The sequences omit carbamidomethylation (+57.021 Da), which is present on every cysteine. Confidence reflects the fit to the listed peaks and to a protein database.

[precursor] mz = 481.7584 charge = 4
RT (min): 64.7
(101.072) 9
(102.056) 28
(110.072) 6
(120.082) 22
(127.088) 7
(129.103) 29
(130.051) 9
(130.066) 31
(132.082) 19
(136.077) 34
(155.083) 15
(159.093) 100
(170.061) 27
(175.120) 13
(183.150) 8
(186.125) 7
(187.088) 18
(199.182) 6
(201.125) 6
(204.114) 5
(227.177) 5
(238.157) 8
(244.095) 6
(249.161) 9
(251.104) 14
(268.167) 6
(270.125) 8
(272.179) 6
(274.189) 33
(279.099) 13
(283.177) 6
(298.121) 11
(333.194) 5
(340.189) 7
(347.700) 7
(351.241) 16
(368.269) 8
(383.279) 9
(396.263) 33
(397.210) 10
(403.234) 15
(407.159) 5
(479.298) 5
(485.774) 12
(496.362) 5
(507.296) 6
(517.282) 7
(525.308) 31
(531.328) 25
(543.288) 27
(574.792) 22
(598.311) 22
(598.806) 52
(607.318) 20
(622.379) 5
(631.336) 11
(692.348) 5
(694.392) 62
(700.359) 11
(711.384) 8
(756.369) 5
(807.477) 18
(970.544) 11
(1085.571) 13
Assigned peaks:
175.12: y1 +R
274.19: y2 +V
403.23: y3 +E
531.33: y4 +K
694.39: y5 +Y
347.70: y5++
807.48: y6 +I
970.54: y7 +Y
485.77: y7++
1085.57: y8 +D
543.29: y8++
607.32: y9++ +Q
700.36: y10++ +W
186.13: b2 +KG
283.18: b3 +P
396.26: b4 +L
525.31: b5 +E
711.38: b6 +W
598.31: y9-H2O++
598.81: y9-NH3++
756.37: y11-NH3++
507.30: b5-H2O
368.27: a4
127.09: internal-GP-CO
155.08: internal-GP
244.10: internal-QD
251.10: internal-DY-CO
268.17: internal-GPL
279.10: internal-DY
340.19: internal-PLE
397.21: internal-GPLE
407.16: internal-QDY
101.07: imm Q
102.06: imm E
136.08: imm Y
159.09: imm W
Interpretation: KGPLEWQDYIYKEVR - almost certain
Modified residues: none | Calculated monoisotopic mass: 1922.9890 Da | Share of listed intensity explained: 68% | Protein: Gem-associated protein 6 (GEMIN6, Q8WXD5) | Protein's organism: Homo sapiens | Precursor neutral mass: 1923.004 Da

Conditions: The sample was sourced from Homo sapiens. Sample details: extract: whole proteome; method: triplex SILAC (light/medium/heavy), basic reversed-phase fractionation, Q Exactive; silac mix: light DMSO, medium lenalidomide 1 uM, heavy lenalidomide 10 uM; fraction: 15. Protein cleavage by trypsin. The fragments were produced by HCD.